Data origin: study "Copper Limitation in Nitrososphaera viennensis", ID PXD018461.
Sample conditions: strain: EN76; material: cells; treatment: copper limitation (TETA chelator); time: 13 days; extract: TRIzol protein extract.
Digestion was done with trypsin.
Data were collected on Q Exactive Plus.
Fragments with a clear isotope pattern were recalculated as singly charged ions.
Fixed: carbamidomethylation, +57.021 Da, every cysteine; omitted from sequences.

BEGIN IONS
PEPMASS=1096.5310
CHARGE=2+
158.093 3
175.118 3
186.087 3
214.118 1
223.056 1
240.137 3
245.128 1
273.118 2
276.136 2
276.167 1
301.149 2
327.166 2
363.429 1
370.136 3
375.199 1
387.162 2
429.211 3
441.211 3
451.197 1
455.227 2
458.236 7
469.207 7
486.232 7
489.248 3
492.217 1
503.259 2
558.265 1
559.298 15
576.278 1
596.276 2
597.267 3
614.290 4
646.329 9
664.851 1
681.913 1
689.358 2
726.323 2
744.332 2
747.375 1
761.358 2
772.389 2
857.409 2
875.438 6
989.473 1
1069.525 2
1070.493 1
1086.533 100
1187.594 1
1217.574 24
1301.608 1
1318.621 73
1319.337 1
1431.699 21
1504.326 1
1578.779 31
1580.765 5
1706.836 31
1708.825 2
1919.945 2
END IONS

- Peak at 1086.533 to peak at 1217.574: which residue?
  Measured gap 131.041 versus residue mass 131.040: a match to methionine (M).

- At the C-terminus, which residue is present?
  The residue is arginine (R).

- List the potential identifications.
  NASGGVQFITMPNQTSPWTR (confidence 99%)

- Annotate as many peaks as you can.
  y(9) (1086.533), y(11) (1318.621), y(13) (1578.779), y(14) (1706.836), y(10) (1217.574), y(12) (1431.699), y(4) (559.298), y(5) (646.329), b(6) (486.232), a(6) (458.236), b(6)-NH3 (469.207), y(7) (875.438), b(7) (614.290), a(2) (158.093), internal PNQT (441.211), b(5)-NH3 (370.136), b(7)-NH3 (597.267), b(2) (186.087), y(1) (175.118), b(3) (273.118), b(5) (387.162), b(8)-NH3 (744.332), y(17) (1919.945), b(8) (761.358), internal SGGV (301.149), internal QF (276.136), b(7)-H2O (596.276), b(9)-NH3 (857.409), internal GGV (214.118), y(2) (276.167), y(6) (747.375), y(8) (989.473)

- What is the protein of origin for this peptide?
  Superoxide dismutase (sodA, A0A060HP82), residues 147 to 166.